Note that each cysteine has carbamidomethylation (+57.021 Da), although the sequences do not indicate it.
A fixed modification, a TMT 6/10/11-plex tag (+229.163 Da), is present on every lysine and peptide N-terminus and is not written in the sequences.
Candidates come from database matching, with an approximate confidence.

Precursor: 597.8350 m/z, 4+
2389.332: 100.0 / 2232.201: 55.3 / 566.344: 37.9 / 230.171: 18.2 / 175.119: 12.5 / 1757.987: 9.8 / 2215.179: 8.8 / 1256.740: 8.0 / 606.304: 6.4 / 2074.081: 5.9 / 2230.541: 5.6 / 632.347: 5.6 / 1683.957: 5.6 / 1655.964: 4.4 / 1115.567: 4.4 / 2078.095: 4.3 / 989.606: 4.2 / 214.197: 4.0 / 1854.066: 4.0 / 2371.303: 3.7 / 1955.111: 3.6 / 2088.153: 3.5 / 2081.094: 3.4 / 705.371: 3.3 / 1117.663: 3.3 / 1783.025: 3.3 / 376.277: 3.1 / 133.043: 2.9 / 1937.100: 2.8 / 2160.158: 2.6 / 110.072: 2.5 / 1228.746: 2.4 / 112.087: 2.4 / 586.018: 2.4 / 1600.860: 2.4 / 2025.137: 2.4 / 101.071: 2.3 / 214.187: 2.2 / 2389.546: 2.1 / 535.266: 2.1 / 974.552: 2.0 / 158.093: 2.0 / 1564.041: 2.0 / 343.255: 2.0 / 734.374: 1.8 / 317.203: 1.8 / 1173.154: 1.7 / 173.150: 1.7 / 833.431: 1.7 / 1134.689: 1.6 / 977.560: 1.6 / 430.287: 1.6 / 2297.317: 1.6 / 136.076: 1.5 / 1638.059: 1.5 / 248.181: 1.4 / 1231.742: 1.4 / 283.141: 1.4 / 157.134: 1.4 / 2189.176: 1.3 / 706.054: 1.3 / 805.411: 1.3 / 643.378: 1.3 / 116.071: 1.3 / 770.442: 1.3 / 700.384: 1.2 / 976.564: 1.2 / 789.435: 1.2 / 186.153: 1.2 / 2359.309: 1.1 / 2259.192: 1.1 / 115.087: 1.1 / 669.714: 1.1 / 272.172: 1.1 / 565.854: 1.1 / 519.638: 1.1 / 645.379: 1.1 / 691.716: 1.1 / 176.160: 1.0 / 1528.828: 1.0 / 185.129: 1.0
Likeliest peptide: SISDKQRPGQQVATCVR
P(correct): 99%
Modifications: only the fixed ones
Formula: C94[13C]8H176N30[15N]2O31S
Monoisotopic mass: 2387.3109 Da
Intensity explained: 25%
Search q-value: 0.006
Species: Homo sapiens
Termini: one end was not made by the enzyme
Order taken from the database: S3-D4, P8-Q10, C15-V16
Explained peaks: intact tag at 230.171, y(1) at 175.119, b(7)-NH3 at 1256.740, y(5) at 606.304, b(4) at 632.347, b(11) at 1683.957, a(11) at 1655.964, y(10) at 1115.567, b(5) at 989.606, b(13) at 1854.066, b(14) at 1955.111, y(6) at 705.371, b(6) at 1117.663, b(12) at 1783.025, immonium C(cam) at 133.043, b(14)-H2O at 1937.100, immonium R-NH3 at 112.087, immonium Q at 101.071, y(4) at 535.266, y(1)-NH3 at 158.093, b(1) at 317.203, y(7) at 833.431, b(2) at 430.287

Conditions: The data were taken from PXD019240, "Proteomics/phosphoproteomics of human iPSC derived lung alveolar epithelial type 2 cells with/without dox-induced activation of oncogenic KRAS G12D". The sample originates from Homo sapiens. The sample: strain: iPSC line with NKX2-1 GFP and SFTPC tdTomato reporters; material: iPSC-derived alveolar epithelial type 2 cells; genotype: doxycycline-inducible KRAS G12D in AAVS1; extract: whole proteome; tmt mix: doxycycline vs vehicle. enzyme=trypsin. The measurements were made on Q Exactive HF-X. The peak lists were processed by MaxQuant, which moves fragments of known charge to their 1+ m/z.